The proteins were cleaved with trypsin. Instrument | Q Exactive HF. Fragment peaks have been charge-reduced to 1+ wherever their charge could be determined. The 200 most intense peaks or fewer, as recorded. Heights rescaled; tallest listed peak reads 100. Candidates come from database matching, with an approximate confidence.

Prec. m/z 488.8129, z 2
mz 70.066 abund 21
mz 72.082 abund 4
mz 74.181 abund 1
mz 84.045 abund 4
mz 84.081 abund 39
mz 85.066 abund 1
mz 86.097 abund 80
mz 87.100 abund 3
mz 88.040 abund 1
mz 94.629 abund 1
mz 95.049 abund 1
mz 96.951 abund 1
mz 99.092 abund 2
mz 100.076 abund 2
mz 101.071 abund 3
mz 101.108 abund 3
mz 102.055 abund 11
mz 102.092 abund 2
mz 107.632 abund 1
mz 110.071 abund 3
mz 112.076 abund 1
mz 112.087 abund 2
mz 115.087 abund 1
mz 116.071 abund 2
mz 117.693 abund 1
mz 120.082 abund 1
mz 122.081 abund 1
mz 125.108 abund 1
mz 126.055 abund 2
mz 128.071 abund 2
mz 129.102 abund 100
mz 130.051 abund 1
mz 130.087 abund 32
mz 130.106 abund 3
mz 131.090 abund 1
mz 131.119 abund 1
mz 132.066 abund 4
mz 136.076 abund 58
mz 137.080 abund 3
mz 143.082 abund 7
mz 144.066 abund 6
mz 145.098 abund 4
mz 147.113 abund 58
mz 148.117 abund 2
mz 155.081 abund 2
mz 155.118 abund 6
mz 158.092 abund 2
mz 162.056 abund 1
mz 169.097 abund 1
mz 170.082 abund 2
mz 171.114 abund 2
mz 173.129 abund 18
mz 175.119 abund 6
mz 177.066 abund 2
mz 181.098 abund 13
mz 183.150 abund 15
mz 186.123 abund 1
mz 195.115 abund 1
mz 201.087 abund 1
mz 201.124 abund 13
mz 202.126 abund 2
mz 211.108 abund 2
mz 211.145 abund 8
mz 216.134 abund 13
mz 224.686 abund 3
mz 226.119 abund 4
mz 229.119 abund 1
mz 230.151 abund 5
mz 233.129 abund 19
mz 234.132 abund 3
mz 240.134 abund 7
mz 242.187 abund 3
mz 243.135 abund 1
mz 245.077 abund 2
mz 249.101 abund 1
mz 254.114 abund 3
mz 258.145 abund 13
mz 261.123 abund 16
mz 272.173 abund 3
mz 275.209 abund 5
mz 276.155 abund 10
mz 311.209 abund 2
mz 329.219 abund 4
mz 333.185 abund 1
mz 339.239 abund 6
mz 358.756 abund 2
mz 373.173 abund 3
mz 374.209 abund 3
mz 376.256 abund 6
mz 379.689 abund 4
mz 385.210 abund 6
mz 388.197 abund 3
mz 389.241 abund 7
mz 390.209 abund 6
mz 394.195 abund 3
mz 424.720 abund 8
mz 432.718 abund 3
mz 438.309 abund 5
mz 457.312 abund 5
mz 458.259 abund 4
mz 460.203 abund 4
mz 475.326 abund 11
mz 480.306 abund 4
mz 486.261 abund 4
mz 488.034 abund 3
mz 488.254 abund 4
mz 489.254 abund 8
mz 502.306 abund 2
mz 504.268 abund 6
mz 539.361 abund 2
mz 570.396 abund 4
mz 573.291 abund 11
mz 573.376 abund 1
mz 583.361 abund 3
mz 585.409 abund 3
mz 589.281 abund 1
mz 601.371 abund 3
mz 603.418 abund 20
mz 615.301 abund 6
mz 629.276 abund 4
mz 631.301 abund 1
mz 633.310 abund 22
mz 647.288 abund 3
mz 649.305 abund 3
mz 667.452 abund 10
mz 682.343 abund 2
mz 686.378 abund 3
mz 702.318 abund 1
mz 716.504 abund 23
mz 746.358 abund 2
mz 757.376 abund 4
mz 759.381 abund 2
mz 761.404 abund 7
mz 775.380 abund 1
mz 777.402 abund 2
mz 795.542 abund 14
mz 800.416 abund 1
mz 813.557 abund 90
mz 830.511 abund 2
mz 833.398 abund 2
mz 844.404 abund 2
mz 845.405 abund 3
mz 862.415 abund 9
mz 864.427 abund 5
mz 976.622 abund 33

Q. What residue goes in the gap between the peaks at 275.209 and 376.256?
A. The gap comes to 101.047. The residue that fits is threonine (T), residue mass 101.048.

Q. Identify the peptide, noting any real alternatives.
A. YPLKVTKK
How sure: 99%

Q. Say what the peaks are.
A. 129.102 = y1-H2O | 813.557 = y7 | 86.097 = Imm-L/I | 136.076 = Imm-Y | 147.113 = y1 | 84.081 = Imm-K-NH3 | 976.622 = precursor | 130.087 = y1-NH3 | 716.504 = y6 | 70.066 = Imm-P | 603.418 = y5 | 233.129 = a2 | 173.129 = int. VT-CO | 261.123 = b2 | 183.150 = int. PL-CO | 795.542 = y7-H2O | 201.124 = int. VT | 475.326 = y4 | 667.452 = int. PLKVTK | 211.145 = int. PL | 339.239 = int. PLK | 376.256 = y3 | 438.309 = int. PLKV | 230.151 = int. TK | 457.312 = y4-H2O | 275.209 = y2 | 72.082 = Imm-V | 480.306 = precursor-NH3++ | 329.219 = int. KVT | 583.361 = b5-H2O | 585.409 = y5-H2O | 101.108 = Imm-K | 137.080 = Imm-Y isotope | 234.132 = a2 isotope | 130.106 = y1-H2O isotope | 601.371 = b5 | 374.209 = b3 | 242.187 = int. LK | 87.100 = Imm-L/I isotope | 148.117 = y1 isotope | 502.306 = b4 | 358.756 = y6++ | 830.511 = b7 | 311.209 = int. KVT-H2O | 202.126 = int. VT isotope | 573.376 = a5 | 131.090 = y1-NH3 isotope

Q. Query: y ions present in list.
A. y1, y2, y3, y4, y5, y6 and y7.

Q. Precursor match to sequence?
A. Theoretical m/z = 488.8131, thus error = -0.5 ppm.

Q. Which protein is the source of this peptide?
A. Large ribosomal subunit protein eL27A (RPL27A, P0C2H6, Saccharomyces cerevisiae), residues 49 to 56.